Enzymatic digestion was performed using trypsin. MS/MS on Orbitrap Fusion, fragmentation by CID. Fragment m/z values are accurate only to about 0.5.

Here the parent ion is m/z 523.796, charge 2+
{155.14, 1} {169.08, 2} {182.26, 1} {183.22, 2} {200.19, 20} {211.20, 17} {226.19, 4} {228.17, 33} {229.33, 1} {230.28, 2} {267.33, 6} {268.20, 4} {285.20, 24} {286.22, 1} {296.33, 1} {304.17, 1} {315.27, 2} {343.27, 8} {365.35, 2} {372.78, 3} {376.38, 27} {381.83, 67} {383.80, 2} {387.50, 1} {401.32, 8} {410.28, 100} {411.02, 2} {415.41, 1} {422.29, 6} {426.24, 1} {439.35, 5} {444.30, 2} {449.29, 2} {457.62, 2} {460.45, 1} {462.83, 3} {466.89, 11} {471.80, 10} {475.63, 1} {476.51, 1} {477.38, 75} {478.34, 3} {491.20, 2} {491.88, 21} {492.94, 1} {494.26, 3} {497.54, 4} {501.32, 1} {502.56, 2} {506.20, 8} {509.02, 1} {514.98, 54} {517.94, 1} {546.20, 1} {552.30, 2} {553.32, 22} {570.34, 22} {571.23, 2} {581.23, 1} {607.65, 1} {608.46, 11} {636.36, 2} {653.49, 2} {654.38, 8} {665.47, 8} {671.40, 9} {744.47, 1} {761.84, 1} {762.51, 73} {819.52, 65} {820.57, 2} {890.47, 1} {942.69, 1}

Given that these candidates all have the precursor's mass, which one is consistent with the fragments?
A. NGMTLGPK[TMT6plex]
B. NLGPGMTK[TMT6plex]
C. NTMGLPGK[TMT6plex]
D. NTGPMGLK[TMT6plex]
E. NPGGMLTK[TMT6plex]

Option: B; peptide: NLGPGMTK[TMT6plex]. Compare the matched b and y ions: 5 for A, 14 for B, 3 for C, 6 for D and 6 for E.

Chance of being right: 99%
Peak annotations: 376.38 [y1] | 477.38 [y2] | 608.46 [y3] | 665.47 [y4] | 762.51 [y5] | 381.83 [y5++] | 819.52 [y6] | 410.28 [y6++] | 466.89 [y7++] | 228.17 [b2] | 285.20 [b3] | 439.35 [b5] | 570.34 [b6] | 671.40 [b7] | 372.78 [y5-H2O++] | 401.32 [y6-H2O++] | 211.20 [b2-NH3] | 267.33 [b3-H2O] | 365.35 [b4-NH3] | 422.29 [b5-NH3] | 553.32 [b6-NH3] | 654.38 [b7-NH3] | 200.19 [a2] | 514.98 [prec-H2O++] | 478.34 [y2 13C] | 571.23 [b6 13C] | 820.57 [y6 13C]